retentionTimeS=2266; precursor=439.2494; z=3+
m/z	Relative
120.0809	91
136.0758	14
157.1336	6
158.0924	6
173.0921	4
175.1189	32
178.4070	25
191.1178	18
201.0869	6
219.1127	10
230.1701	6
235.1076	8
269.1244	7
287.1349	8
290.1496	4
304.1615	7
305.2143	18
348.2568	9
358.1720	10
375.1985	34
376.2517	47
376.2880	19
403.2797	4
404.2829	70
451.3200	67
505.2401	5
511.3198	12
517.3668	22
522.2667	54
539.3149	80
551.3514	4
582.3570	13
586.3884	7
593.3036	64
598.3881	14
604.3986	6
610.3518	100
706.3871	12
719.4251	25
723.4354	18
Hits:
#1 [TMTpro]-AYALAFAER [confident]
Mods: a TMTpro tag on the N-terminus | Explained intensity: 71% | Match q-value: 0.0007 | Protein match: Peroxisomal multifunctional enzyme type 2 (HSD17B4, P51659) | Position in protein: 24-32 | Organism: Homo sapiens | Observed mass: 1314.726 Da
Annotated peaks: 610.3518: b3 | 120.0809: imm. F | 539.3149: b2 | 593.3036: y5 | 522.2667: y4 | 376.2517: b1 | 375.1985: y3 | 175.1189: y1 | 191.1178: AF-28 internal | 305.2143: tag ion | 723.4354: b4 | 136.0758: imm. Y | 582.3570: a3 | 706.3871: y6 | 511.3198: a2 | 358.1720: y3-17 | 219.1127: AF internal | 348.2568: a1 | 235.1076: YA internal | 287.1349: y2-17 | 304.1615: y2 | 201.0869: AE internal | 158.0924: y1-17 | 505.2401: y4-17 | 173.0921: AE-28 internal | 290.1496: AFA internal

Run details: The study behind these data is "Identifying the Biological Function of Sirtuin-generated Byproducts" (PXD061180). Species sampled: Homo sapiens. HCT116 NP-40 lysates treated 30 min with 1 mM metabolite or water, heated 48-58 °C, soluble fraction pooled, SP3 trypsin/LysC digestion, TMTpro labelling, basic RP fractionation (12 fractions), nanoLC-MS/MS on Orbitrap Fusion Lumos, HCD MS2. Protease used: trypsin. The measurements used Orbitrap Fusion Lumos as the mass spectrometer and HCD for fragmentation.